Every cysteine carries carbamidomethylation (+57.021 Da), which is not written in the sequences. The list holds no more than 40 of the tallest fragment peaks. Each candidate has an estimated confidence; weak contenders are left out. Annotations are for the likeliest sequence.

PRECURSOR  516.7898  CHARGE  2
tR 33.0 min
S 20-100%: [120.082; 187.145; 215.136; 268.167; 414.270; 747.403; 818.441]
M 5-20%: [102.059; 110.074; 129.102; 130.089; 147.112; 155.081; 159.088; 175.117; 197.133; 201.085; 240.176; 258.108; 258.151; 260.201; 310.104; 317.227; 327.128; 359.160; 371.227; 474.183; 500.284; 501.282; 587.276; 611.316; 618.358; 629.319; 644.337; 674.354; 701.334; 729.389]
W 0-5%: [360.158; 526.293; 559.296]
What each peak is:
  147.112 y1
  260.201 y2
  414.270 y4
  618.358 y6
  747.403 y7
  818.441 y8
  215.136 b2
  129.102 y1-H2O
  729.389 y7-H2O
  268.167 b3-H2O
  187.145 a2
  155.081 int(PG)
  201.085 int(AE)
  258.108 int(AEG)
  120.082 immonium F
Match: TLAEGFPGLK
Chance of being right: 99%
Molecular formula: C48H77N11O14
Theoretical neutral mass: 1031.5651 Da
Measured neutral mass: 1031.565 Da
Order taken from the database: T1-L2, G5-F6, P7-G8

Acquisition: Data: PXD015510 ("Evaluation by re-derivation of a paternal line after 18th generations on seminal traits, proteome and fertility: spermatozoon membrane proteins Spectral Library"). Sample from Oryctolagus cuniculus cuniculus. Pooled sperm membrane protein extracts resolved by 1D SDS-PAGE, 5 gel slices in-gel trypsin digested; nanoLC C18 30-min gradient on TripleTOF 5600, data-dependent acquisition for SWATH spectral library. The sample: strain: paternal line R; material: spermatozoa. Protease used: trypsin. MS used: TripleTOF 5600.